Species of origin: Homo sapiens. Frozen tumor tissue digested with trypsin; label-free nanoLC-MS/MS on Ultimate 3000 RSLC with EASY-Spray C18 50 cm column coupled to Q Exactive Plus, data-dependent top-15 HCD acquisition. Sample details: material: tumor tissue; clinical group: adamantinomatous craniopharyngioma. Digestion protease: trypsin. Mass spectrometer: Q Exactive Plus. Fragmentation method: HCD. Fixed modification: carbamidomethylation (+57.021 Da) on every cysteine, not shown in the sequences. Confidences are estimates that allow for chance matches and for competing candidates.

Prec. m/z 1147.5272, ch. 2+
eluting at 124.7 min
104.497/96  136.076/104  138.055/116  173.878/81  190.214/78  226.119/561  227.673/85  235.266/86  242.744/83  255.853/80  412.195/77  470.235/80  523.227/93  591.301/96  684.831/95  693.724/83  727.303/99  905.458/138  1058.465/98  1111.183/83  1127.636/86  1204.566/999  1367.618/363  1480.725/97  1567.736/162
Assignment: ADEPQWSLYPSDSQVSEEVK
Confidence: fairly high, 90%
Alternative assignments: none
Modified residues: none
Molecular formula: C100H148N24O38
Calculated mass: 2293.0386 Da
Matched intensity: 67%
Backbone bonds with an ion: 6 of 19
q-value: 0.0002
Protein: Secretogranin-1 (CHGB, P05060)
Location: 134-153
Measured neutral mass: 2293.040 Da
Interpreted peaks:
immonium Y: 136.076
PQ internal: 226.119
PQW internal: 412.195
y5: 591.301
b6: 727.303
y8: 905.458
y11: 1204.566
y12: 1367.618
y13: 1480.725
y14: 1567.736